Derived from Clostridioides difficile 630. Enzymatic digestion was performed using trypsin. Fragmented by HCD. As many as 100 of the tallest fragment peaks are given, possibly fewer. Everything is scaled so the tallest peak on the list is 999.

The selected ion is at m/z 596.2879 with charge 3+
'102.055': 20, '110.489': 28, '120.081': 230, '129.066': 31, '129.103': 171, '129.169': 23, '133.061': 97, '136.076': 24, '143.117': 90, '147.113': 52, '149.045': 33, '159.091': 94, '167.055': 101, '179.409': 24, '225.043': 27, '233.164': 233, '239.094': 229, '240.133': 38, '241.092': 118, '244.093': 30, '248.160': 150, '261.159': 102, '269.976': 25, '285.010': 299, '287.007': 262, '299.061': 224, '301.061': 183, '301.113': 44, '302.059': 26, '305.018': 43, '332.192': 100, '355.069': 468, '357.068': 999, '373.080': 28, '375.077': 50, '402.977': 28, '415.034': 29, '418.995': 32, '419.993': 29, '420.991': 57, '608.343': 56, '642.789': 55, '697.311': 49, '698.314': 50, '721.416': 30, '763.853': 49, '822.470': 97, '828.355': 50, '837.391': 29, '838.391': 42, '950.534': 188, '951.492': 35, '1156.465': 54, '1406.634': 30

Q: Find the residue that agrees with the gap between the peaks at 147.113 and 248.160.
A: Between the peaks lies a gap of 101.047, matching threonine (T), for which the residue mass is 101.048.

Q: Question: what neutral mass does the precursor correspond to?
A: 1785.842 Da, i.e. (m/z − 1.00728) × 3.

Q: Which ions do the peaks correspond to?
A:
102.055	imm E
120.081	imm F
129.103	y1-H2O
136.076	imm Y
147.113	y1
233.164	a2
248.160	y2
261.159	b2
642.789	y11(2+)
697.311	y6
698.314	y12-H2O(2+)
763.853	y13(2+)
837.391	y14(2+)
1156.465	y10

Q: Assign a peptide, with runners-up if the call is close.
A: IFLEKDESQGNYDTK
Probability: 0.99